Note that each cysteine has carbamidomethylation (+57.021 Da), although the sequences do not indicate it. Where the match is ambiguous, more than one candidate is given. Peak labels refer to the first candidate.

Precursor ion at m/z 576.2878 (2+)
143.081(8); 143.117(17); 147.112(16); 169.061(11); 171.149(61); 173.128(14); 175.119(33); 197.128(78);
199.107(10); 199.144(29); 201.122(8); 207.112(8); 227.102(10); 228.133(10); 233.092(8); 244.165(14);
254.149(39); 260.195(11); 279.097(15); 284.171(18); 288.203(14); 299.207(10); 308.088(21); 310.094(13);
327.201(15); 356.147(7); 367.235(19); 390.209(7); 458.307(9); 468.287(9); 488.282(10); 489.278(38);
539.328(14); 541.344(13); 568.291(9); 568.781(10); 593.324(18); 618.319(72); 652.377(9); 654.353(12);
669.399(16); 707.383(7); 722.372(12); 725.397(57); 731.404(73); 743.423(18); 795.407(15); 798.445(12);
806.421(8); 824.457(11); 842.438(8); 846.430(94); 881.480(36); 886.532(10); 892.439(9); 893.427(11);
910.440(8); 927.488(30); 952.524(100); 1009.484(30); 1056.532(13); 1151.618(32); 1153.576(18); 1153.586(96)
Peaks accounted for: {"y1": 175.119, "y3": 390.209, "y4": 489.278, "y5": 618.319, "y6": 731.404, "y7": 846.430, "y8": 1009.484, "b2": 143.081}
Top hit: AAYDIEVNTR - secure
Modifications: none
Chemical formula: C49H78N14O18
Monoisotopic mass: 1150.5619 Da
Precursor mass error: -0.7 ppm
Bond coverage: 7 of 9
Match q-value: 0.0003
Protein: Flotillin-1 (FLOT1, O75955)
Position in protein: 221-230
Species: Homo sapiens
Neutral mass: 1150.561 Da

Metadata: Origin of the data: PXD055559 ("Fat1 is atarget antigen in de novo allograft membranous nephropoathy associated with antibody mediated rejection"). The sample was prepared from Homo sapiens. Conditions of this sample: material: kidney allograft glomeruli (laser-microdissected, FFPE). Proteolysis was carried out with trypsin. Which instrument? Q Exactive.